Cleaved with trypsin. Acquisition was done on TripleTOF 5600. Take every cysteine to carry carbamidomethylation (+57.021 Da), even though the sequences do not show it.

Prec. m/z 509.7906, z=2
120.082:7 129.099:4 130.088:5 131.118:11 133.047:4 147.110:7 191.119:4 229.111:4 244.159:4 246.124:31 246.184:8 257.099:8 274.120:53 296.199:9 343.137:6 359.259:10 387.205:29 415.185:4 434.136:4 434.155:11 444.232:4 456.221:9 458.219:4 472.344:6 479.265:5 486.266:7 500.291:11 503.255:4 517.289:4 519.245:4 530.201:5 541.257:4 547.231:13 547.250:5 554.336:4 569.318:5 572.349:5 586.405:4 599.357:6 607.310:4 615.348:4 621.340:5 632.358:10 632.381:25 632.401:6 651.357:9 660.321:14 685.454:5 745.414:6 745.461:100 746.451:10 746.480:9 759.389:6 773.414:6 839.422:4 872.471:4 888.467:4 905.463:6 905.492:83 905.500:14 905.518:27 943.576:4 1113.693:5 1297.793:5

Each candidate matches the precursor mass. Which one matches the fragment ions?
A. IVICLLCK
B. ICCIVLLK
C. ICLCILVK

C, ICLCILVK.

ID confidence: confident
Fragment ions: 130.088: y1-NH3, 147.110: y1, 246.124: a2, 246.184: y2, 274.120: b2, 359.259: y3, 387.205: b3, 472.344: y4, 500.291: internal-LCIL, 547.231: b4, 615.348: y5-NH3, 632.381: y5, 660.321: b5, 745.461: y6, 773.414: b6, 872.471: b7, 888.467: y7-NH3, 905.492: y7